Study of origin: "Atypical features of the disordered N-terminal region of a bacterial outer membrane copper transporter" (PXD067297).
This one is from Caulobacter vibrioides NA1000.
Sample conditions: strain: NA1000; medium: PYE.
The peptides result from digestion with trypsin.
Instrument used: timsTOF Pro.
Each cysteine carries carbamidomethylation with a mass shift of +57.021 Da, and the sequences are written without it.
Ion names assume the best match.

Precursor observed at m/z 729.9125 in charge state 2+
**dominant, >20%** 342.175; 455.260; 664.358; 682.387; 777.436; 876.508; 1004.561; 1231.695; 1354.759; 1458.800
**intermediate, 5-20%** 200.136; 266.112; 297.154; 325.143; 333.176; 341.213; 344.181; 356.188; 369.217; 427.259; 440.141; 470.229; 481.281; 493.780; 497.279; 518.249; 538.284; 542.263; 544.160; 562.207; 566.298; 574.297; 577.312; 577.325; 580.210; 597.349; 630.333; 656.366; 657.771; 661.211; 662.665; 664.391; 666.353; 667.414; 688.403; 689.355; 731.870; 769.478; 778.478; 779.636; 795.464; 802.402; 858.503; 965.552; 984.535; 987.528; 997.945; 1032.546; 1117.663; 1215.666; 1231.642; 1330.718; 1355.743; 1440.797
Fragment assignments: 577.33: y5; 664.36: y6 +S; 777.44: y7 +I; 876.51: y8 +V; 1004.56: y9 +Q; 1117.66: y10 +I; 1231.70: y11 +N; 342.18: b3 +NIN; 455.26: b4 +I; 682.39: b6 +QV; 795.46: b7 +I; 858.50: y8-H2O; 987.53: y9-NH3; 493.78: y9-H2O^2; 566.30: b5-NH3; 664.39: b6-H2O; 965.55: b9-H2O; 200.14: a2
Candidates:
1) NINIQVISTSEIK, high, 99%
Modified residues: none
Error: +1.0 ppm
Matched intensity: 60%
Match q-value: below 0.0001
Protein's organism: Caulobacter vibrioides
Measured neutral mass: 1457.810 Da
Stretches of unproven order: N1-I2, T9-K13